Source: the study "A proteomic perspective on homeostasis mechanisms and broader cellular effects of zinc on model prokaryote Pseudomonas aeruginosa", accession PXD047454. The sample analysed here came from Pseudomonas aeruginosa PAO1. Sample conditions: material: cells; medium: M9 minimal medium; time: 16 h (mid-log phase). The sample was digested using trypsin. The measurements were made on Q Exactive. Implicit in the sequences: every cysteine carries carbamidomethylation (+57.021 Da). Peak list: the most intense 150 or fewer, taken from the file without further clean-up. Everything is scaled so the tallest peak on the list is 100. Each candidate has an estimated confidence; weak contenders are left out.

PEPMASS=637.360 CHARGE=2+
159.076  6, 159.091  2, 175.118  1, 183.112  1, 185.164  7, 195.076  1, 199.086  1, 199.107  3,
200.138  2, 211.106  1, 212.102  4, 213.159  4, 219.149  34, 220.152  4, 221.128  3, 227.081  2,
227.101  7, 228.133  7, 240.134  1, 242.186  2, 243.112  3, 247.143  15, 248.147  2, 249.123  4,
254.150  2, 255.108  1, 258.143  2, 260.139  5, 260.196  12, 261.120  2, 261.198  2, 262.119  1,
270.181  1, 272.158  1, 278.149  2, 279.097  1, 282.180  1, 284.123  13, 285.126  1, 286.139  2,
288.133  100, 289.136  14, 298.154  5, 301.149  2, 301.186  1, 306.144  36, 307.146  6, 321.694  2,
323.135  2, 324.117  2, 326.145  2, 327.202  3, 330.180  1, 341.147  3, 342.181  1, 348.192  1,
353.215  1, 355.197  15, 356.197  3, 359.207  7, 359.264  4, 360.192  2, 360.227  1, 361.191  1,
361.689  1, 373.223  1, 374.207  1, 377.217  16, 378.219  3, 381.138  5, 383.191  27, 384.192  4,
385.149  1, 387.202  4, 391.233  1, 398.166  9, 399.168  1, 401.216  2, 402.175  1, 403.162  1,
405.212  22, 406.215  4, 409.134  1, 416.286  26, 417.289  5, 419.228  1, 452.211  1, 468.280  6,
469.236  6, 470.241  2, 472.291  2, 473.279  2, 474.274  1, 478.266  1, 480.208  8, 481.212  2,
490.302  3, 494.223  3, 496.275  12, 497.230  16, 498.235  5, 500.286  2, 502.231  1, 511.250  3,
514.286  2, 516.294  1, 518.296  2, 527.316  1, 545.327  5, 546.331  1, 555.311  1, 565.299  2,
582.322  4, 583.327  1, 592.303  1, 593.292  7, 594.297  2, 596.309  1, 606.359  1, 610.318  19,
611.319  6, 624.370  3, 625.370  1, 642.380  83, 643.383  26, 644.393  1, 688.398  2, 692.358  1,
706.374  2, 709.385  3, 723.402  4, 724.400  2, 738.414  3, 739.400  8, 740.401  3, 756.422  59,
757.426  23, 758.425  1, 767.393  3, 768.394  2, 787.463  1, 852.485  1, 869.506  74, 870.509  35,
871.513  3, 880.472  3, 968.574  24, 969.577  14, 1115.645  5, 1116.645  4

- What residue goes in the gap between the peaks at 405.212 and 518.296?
  The difference is 113.084, which corresponds to leucine or isoleucine (L/I), residue mass 113.084.

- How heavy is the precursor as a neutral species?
  Multiplying (m/z − 1.00728) by 2 gives a neutral mass of 1272.705 Da.

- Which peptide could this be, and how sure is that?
  1. GTFVINPEGVIK 99%

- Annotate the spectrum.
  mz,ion
159.076,b2
185.164,int(VI-CO)
199.107,int(PE-CO)
200.138,int(IN-CO)
212.102,int(NP)
213.159,int(VI)
219.149,int(FV-CO)
220.152,int(FV-CO) iso1
221.128,int(TF-CO)
227.101,int(PE)
228.133,int(IN)
242.186,y2-H2O
247.143,int(FV)
248.147,int(FV) iso1
249.123,int(TF)
260.196,y2
261.198,y2 iso1
270.181,int(GVI)
278.149,a3
284.123,int(PEG)
285.126,int(PEG) iso1
286.139,int(EGV)
288.133,b3-H2O
289.136,b3-H2O iso1
306.144,b3
307.146,b3 iso1
321.694,y6^2
323.135,int(NPE-H2O)
327.202,int(VIN)
330.180,int(TFV-H2O)
341.147,int(NPE)
348.192,int(TFV)
359.264,y3
360.227,int(FVI)
377.217,a4
378.219,a4 iso1
383.191,int(PEGV)
384.192,int(PEGV) iso1
387.202,b4-H2O
398.166,int(NPEG)
399.168,int(NPEG) iso1
405.212,b4
406.215,b4 iso1
416.286,y4
417.289,y4 iso1
490.302,a5
496.275,int(PEGVI)
500.286,b5-H2O
518.296,b5
527.316,y5-H2O
545.327,y5
546.331,y5 iso1
624.370,y6-H2O
625.370,y6-H2O iso1
642.380,y6
643.383,y6 iso1
738.414,y7-H2O
739.400,y7-NH3
740.401,y7-NH3 iso1
756.422,y7
757.426,y7 iso1
758.425,y7 iso2
852.485,y8-NH3
869.506,y8
870.509,y8 iso1
871.513,y8 iso2
968.574,y9
969.577,y9 iso1
1115.645,y10
1116.645,y10 iso1

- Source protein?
  Alkyl hydroperoxide reductase C (ahpC, Q02UU0), residues 121 to 132.

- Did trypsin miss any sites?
  Zero missed sites.

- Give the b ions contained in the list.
  b2, b3, b4 and b5.

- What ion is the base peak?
  The ion b3-H2O gives the peak at m/z 288.133; it corresponds to the first 3 residues (GTF), charge 1+ after loss of water.